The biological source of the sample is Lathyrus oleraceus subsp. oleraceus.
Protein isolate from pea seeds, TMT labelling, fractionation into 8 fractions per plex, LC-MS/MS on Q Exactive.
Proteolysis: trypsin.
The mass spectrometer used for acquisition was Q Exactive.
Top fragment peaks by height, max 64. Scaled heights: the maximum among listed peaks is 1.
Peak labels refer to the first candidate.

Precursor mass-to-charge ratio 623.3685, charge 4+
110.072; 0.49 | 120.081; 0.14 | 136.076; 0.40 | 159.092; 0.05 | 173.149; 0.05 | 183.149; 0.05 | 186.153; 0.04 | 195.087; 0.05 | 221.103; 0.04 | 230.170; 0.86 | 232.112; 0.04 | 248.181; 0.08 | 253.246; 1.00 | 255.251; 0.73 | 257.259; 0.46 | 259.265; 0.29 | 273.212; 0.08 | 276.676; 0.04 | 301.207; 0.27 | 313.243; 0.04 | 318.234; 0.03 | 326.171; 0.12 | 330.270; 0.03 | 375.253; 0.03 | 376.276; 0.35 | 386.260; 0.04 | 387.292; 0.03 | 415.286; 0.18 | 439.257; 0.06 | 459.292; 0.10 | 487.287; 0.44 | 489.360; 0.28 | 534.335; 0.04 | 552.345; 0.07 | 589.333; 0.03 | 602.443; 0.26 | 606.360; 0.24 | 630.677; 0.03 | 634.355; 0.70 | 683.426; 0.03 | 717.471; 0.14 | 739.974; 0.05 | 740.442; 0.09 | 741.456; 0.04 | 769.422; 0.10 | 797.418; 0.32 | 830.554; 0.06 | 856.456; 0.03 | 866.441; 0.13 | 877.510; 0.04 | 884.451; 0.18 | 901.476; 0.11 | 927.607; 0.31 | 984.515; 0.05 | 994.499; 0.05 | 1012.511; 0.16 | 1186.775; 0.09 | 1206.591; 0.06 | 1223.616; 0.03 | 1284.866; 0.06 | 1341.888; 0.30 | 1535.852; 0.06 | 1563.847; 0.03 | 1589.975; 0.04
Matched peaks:
Imm-H	110.072
Imm-F	120.081
Imm-Y	136.076
Imm-W	159.092
int HG	195.087
whole tag	230.170
a_1	273.212
b_1	301.207
int PLD	326.171
y_1	376.276
int GK[+229.1629]-CO	387.292
int GK[+229.1629]	415.286
int PLDI	439.257
a_2	459.292
b_2	487.287
y_2	489.360
int HGK[+229.1629]	552.345
y_3	602.443
a_3	606.360
b_3	634.355
int K[+229.1629]PLD	683.426
y_4	717.471
y_9^2	739.974
a_4	769.422
b_4	797.418
y_5	830.554
a_5	856.456
b_5-H2O	866.441
b_5	884.451
y_6	927.607
a_6	984.515
b_6-H2O	994.499
b_6	1012.511
b_8	1206.591
y_7	1284.866
y_8	1341.888
a_9	1535.852
b_9	1563.847
y_10-NH3	1589.975
Best hit: [+229.1629]-AWFYSQHGK[+229.1629]PLDILK[+229.1629]
Match probability: 99%
Modified residues: a TMT 6/10/11-plex tag on the N-terminus, a TMT 6/10/11-plex tag on K9 and a TMT 6/10/11-plex tag on K15
Molecular formula: C111[13C]12H187N24[15N]3O27
Calculated monoisotopic mass: 2489.4403 Da
Precursor error: +1.8 ppm
Explained intensity: 68%
Protein's organism: Pisum sativum
Measured neutral mass: 2489.445 Da
Order taken from the database: none